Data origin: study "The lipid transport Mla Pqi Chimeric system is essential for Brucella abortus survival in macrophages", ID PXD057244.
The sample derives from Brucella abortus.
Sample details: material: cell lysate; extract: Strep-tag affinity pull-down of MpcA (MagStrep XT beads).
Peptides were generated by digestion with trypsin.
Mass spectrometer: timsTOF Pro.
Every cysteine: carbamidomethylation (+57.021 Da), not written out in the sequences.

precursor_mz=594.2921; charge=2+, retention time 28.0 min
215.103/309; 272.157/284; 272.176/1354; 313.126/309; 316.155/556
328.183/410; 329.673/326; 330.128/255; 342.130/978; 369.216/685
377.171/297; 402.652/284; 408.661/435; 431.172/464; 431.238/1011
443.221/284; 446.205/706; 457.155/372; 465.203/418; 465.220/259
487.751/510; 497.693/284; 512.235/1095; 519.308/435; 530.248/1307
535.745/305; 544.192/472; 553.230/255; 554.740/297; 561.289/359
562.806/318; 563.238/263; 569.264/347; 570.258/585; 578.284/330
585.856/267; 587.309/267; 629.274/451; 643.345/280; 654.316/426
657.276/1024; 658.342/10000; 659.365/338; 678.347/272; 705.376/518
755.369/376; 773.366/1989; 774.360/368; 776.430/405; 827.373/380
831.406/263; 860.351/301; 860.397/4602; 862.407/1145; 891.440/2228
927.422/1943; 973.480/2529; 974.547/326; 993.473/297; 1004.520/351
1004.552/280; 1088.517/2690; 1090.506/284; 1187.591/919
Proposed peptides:
* VDLSDPEDIGK [99%]
Formula: C50H82N12O21 | Monoisotopic mass: 1186.5717 Da | Mass error: -1.8 ppm | Explained intensity: 52% | Bond coverage: 6 of 10 | Precursor neutral mass: 1186.570 Da | Order not shown by the fragments: E7-K11
Ions assigned: 658.342 = y(6), 860.397 = y(8), 1088.517 = y(10), 973.480 = y(9), 773.366 = y(7), 530.248 = b(5), 512.235 = b(5)-H2O, 342.130 = int(DPE), 328.183 = b(3), 755.369 = y(7)-H2O, 457.155 = int(DPED), 561.289 = y(5), 329.673 = y(6)++, 215.103 = b(2), 535.745 = y(10)-H2O++